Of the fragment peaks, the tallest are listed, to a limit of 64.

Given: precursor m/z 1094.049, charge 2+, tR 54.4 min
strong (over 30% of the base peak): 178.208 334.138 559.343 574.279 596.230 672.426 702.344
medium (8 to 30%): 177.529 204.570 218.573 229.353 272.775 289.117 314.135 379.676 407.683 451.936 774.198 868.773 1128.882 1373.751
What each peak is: 314.135 int. PES, 334.138 b3, 559.343 y5, 574.279 int. PESFL, 596.230 b5, 672.426 y6, 702.344 int. PESFLQ, 1373.751 y12
Match: DAFFDAFPESFLQIPTTLK (probable)
Mods: none
Formula: C105H151N21O30
Calculated mass: 2186.0936 Da
Matched intensity: 56%
Bond coverage: 5 of 18
Protein: Dialkylrecorsinol condensing enzyme DarA (darA, A5FKX7)
Residues: 52-70
Species: Flavobacterium johnsoniae
Observed mass: 2186.083 Da
Order taken from the database: D1-F3, F4-D5, A6-F7, P8-Q13, P15-K19

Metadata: The sample was taken from Flavobacterium johnsoniae UW101. The sample: strain: UW101; material: soluble fraction; extract: SDS-PAGE gel bands, trypsin digest. Protein digestion was performed with trypsin. Acquisition was done on Orbitrap Fusion Lumos.